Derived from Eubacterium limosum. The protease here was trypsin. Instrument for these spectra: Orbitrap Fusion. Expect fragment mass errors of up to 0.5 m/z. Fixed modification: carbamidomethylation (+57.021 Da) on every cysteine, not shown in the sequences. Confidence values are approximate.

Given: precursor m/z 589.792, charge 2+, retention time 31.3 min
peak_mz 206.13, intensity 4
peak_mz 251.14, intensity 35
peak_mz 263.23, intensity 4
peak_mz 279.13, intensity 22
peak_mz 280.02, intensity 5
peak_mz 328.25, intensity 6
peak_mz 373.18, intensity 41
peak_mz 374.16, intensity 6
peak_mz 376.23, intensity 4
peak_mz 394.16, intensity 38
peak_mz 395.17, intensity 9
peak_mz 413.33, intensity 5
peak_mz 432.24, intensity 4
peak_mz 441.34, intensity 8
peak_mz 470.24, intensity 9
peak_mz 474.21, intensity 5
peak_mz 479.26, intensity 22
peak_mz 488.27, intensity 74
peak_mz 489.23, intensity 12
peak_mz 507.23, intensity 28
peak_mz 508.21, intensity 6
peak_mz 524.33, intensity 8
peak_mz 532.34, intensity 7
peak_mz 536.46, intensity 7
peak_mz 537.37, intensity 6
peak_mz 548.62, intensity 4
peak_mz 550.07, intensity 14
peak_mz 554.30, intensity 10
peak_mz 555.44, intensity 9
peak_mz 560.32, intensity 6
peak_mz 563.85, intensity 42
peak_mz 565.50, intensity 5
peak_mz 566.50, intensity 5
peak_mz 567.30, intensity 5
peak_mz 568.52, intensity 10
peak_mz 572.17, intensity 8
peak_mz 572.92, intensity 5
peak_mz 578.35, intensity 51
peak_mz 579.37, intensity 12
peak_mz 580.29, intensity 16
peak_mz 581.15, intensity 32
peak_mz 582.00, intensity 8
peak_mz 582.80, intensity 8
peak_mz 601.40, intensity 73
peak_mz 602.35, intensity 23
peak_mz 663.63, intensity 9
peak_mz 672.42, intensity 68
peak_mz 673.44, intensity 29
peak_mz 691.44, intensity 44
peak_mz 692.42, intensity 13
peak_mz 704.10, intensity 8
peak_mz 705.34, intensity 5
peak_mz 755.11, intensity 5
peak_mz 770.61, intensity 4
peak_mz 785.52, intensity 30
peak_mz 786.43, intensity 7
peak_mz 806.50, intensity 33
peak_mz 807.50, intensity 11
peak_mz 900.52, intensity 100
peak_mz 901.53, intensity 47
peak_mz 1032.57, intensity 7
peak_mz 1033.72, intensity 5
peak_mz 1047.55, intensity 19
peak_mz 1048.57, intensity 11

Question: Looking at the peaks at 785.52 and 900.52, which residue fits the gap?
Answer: Observed difference: 115.00. Matching residue: aspartate (D). Residue mass: 115.03.

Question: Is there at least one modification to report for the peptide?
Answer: Negative.

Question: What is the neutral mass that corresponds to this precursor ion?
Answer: 1177.569 Da, which is the difference m/z − 1.00728 multiplied by 2.

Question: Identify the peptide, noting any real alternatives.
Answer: MFDLAIDPEK (secure)

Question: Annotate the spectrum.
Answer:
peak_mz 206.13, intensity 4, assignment n/a
peak_mz 251.14, intensity 35, assignment a2
peak_mz 263.23, intensity 4, assignment n/a
peak_mz 279.13, intensity 22, assignment b2
peak_mz 280.02, intensity 5, assignment n/a
peak_mz 328.25, intensity 6, assignment n/a
peak_mz 373.18, intensity 41, assignment y3
peak_mz 374.16, intensity 6, assignment y3 isotope
peak_mz 376.23, intensity 4, assignment b3-H2O
peak_mz 394.16, intensity 38, assignment b3
peak_mz 395.17, intensity 9, assignment b3 isotope
peak_mz 413.33, intensity 5, assignment n/a
peak_mz 432.24, intensity 4, assignment n/a
peak_mz 441.34, intensity 8, assignment n/a
peak_mz 470.24, intensity 9, assignment y4-H2O
peak_mz 474.21, intensity 5, assignment n/a
peak_mz 479.26, intensity 22, assignment a4
peak_mz 488.27, intensity 74, assignment y4
peak_mz 489.23, intensity 12, assignment n/a
peak_mz 507.23, intensity 28, assignment b4
peak_mz 508.21, intensity 6, assignment b4 isotope
peak_mz 524.33, intensity 8, assignment y9²⁺
peak_mz 532.34, intensity 7, assignment n/a
peak_mz 536.46, intensity 7, assignment n/a
peak_mz 537.37, intensity 6, assignment n/a
peak_mz 548.62, intensity 4, assignment n/a
peak_mz 550.07, intensity 14, assignment n/a
peak_mz 554.30, intensity 10, assignment n/a
peak_mz 555.44, intensity 9, assignment n/a
peak_mz 560.32, intensity 6, assignment b5-H2O
peak_mz 563.85, intensity 42, assignment n/a
peak_mz 565.50, intensity 5, assignment n/a
peak_mz 566.50, intensity 5, assignment n/a
peak_mz 567.30, intensity 5, assignment n/a
peak_mz 568.52, intensity 10, assignment n/a
peak_mz 572.17, intensity 8, assignment n/a
peak_mz 572.92, intensity 5, assignment n/a
peak_mz 578.35, intensity 51, assignment b5
peak_mz 579.37, intensity 12, assignment b5 isotope
peak_mz 580.29, intensity 16, assignment n/a
peak_mz 581.15, intensity 32, assignment precursor-H2O²⁺
peak_mz 582.00, intensity 8, assignment n/a
peak_mz 582.80, intensity 8, assignment n/a
peak_mz 601.40, intensity 73, assignment y5
peak_mz 602.35, intensity 23, assignment y5 isotope
peak_mz 663.63, intensity 9, assignment n/a
peak_mz 672.42, intensity 68, assignment y6
peak_mz 673.44, intensity 29, assignment y6 isotope
peak_mz 691.44, intensity 44, assignment b6
peak_mz 692.42, intensity 13, assignment b6 isotope
peak_mz 704.10, intensity 8, assignment n/a
peak_mz 705.34, intensity 5, assignment n/a
peak_mz 755.11, intensity 5, assignment n/a
peak_mz 770.61, intensity 4, assignment n/a
peak_mz 785.52, intensity 30, assignment y7
peak_mz 786.43, intensity 7, assignment y7 isotope
peak_mz 806.50, intensity 33, assignment b7
peak_mz 807.50, intensity 11, assignment b7 isotope
peak_mz 900.52, intensity 100, assignment y8
peak_mz 901.53, intensity 47, assignment y8 isotope
peak_mz 1032.57, intensity 7, assignment b9
peak_mz 1033.72, intensity 5, assignment b9 isotope
peak_mz 1047.55, intensity 19, assignment y9
peak_mz 1048.57, intensity 11, assignment y9 isotope